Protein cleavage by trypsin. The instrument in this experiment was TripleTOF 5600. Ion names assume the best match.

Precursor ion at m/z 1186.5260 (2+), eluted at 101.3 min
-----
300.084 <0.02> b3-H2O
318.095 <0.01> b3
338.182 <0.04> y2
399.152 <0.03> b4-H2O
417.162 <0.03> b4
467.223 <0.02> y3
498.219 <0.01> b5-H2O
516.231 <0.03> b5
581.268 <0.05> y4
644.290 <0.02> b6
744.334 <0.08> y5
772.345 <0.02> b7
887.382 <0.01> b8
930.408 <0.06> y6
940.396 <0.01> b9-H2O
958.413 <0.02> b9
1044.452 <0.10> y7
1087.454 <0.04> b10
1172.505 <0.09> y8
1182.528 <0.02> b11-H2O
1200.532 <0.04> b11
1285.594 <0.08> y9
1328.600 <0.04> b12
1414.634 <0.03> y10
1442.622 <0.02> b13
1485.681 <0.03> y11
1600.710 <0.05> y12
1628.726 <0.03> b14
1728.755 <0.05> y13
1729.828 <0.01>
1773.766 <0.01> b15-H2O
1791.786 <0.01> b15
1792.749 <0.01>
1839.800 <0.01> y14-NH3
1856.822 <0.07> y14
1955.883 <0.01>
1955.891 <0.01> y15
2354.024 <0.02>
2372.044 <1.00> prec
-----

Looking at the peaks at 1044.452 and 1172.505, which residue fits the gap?
Spacing 128.053 -> glutamine (Q), residue mass 128.059.

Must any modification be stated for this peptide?
None to report.

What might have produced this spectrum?
DDSVVQQDAELQNWYNEYR, probability 99%

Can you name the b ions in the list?
b3, b4, b5, b6, b7, b8, b9, b10, b11, b12, b13, b14 and b15.

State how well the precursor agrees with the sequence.
With a calculated m/z of 1186.5249, the error comes to +0.9 ppm.